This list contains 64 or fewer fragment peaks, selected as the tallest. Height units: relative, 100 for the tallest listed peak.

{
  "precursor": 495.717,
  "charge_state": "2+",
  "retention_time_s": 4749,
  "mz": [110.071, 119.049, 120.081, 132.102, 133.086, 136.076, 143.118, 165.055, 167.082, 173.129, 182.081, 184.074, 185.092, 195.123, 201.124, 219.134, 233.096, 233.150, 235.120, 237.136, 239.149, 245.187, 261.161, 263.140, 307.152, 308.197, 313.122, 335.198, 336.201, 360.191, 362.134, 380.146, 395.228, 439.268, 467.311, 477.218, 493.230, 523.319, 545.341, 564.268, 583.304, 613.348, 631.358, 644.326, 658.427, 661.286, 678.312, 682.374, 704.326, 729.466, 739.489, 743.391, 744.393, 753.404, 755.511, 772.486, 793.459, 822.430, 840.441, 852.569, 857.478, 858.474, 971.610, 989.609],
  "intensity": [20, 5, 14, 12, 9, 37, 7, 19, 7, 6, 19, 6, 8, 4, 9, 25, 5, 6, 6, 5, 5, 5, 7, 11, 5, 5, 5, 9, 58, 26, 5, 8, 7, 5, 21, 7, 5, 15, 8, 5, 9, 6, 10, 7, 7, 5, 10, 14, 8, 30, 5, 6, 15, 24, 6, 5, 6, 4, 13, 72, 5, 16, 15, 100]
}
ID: YTDLANMY
Assignment confidence: fairly confident, 90%
PTMs: none | Elemental formula: C44H63N9O15S | Matched intensity: 12% | Precursor neutral mass: 989.419 Da
Fragment matches:
m/z 136.076: imm. Y
m/z 182.081: y1
m/z 313.122: y2
m/z 362.134: b3-H2O
m/z 380.146: b3
m/z 493.230: b4
m/z 564.268: b5
m/z 661.286: b6-NH3
m/z 678.312: b6

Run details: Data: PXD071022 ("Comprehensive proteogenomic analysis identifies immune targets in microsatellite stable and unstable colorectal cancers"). Biological source: Homo sapiens. The peptides under study were measured in the absence of a protease digestion step. Instrument for these spectra: Orbitrap Ascend.